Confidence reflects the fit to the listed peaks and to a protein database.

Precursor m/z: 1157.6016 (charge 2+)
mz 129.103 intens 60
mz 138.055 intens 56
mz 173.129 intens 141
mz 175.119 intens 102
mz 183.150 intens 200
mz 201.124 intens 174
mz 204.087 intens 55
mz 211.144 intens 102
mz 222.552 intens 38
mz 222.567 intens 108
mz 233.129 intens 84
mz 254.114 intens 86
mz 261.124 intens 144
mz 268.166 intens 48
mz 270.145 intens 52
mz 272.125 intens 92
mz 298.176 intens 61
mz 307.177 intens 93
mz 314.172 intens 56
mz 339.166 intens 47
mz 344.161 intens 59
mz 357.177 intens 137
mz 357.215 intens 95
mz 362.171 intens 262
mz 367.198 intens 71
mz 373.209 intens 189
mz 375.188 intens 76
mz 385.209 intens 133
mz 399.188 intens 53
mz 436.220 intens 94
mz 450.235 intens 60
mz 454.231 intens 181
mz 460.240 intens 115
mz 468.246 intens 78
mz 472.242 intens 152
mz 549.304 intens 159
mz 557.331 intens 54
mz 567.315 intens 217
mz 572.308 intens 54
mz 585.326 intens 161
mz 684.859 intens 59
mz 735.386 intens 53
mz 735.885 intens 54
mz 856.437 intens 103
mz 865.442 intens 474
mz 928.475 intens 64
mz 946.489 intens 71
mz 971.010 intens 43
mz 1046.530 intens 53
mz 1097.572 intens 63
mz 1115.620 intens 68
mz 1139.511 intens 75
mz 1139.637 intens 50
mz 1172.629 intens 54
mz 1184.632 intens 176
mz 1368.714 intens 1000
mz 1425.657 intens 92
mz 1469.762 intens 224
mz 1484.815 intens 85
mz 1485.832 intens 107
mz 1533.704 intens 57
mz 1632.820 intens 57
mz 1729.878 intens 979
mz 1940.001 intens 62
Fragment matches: 373.209 [y4]; 460.240 [y5]; 1184.632 [y12]; 1368.714 [y14]; 684.859 [y14^2+]; 1469.762 [y15]; 735.386 [y15^2+]; 1632.820 [y16]; 1729.878 [y17]; 865.442 [y17^2+]; 1940.001 [y19]; 201.124 [b2]; 375.188 [b4]; 472.242 [b5]; 585.326 [b6]; 946.489 [b9]; 856.437 [y17-H2O^2+]; 270.145 [b3-H2O]; 357.177 [b4-H2O]; 454.231 [b5-H2O]; 567.315 [b6-H2O]; 928.475 [b9-H2O]; 173.129 [a2]; 557.331 [a6]; 183.150 [PI-CO internal]; 211.144 [PI internal]; 233.129 [PY-CO internal]; 254.114 [SSP-H2O internal]; 261.124 [PY internal]; 268.166 [PGL internal]; 272.125 [SSP internal]; 298.176 [SPI internal]; 344.161 [PYT-H2O internal]; 362.171 [PYT internal]; 385.209 [SSPI internal]; 572.308 [PIPYT internal]; 735.885 [y15^2+ iso1]
Candidate peptides:
1. TVSSPIPYTPSPSSSRPISPGLS [0.90]
Modified residues: none
Molecular formula: C102H164N26O35
Calculated monoisotopic mass: 2313.1852 Da
Precursor error: +1.5 ppm
Share of listed intensity explained: 76%
Bond coverage: 10 of 22
Protein: Coiled-coil domain-containing protein 6 (CCDC6, Q16204)
Protein positions: 349-371
Organism: Homo sapiens
Observed mass: 2313.189 Da
Residues whose order the peaks leave open: T1-V2, P10-S11, P12-I18, P20-S23

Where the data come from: Sample origin: Homo sapiens. Experimental condition: material: kidney tissue; method: LC-MS/MS, Q Exactive HF. Fragmentation was carried out by HCD.